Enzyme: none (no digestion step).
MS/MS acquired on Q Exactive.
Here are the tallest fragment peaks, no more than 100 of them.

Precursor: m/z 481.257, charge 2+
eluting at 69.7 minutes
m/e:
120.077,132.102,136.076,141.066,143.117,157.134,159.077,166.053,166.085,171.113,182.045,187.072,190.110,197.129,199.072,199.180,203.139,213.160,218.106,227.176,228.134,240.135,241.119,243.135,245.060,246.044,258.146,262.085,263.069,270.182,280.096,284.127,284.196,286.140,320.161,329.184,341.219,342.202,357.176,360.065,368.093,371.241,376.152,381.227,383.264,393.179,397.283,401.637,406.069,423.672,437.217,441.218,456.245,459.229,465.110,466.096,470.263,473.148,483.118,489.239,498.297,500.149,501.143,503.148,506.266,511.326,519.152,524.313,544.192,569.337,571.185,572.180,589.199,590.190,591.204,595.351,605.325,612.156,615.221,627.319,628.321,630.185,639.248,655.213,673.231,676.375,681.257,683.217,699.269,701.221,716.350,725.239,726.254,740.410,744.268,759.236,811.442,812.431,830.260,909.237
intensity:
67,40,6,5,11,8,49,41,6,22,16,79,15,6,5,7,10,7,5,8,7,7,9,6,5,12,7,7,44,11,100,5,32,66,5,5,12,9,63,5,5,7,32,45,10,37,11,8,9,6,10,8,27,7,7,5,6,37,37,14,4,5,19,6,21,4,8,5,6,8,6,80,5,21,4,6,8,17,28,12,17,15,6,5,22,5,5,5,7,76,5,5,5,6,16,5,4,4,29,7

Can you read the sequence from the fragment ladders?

The neutral mass of the precursor (m/z 481.257, 2+) is 960.499 Da.

For the y series, read from the C-terminus and start from water plus a proton (19.018):
y1 166.053: +147.035 = M(+15.99)
y2 280.096: +114.043 = N
y3 393.179: +113.083 = L/I
y4 506.266: +113.087 = L/I
y6 676.375: +170.109 = perhaps A + V, or G + L/I (order unknown)
Taking the last y ion from MH+ leaves 285.13 = perhaps E + R, or V + W (order unknown)

We read the b series from the N-terminus, starting from a proton (1.007):
b? 187.072: +186.065 = perhaps W, or A + D, or E + G (order unknown)
b? 286.140: +99.068 = V
b? 357.176: +71.036 = A
b? 456.245: +99.069 = V

So far the sequence reads [186.065 Da]VAVLLNM[Oxidation], with masses in place of the unread parts. I and L are not distinguished.

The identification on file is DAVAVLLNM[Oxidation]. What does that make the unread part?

- DA: calculated 186.064, observed 186.065
The peptide's calculated mass is 960.495 Da.

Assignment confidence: very strong, 99%
Explained peaks:
- a2, 159.077
- y1, 166.053
- b2, 187.072
- a3, 258.146
- y2-H2O, 262.085
- y2-NH3, 263.069
- internal VAV, 270.182
- y2, 280.096
- internal AVL, 284.196
- b3, 286.140
- a4, 329.184
- internal LLN, 341.219
- b4, 357.176
- y3-NH3, 376.152
- internal VAVL, 383.264
- y3, 393.179
- internal AVLL, 397.283
- b5, 456.245
- y4-NH3, 489.239
- y4, 506.266
- y6, 676.375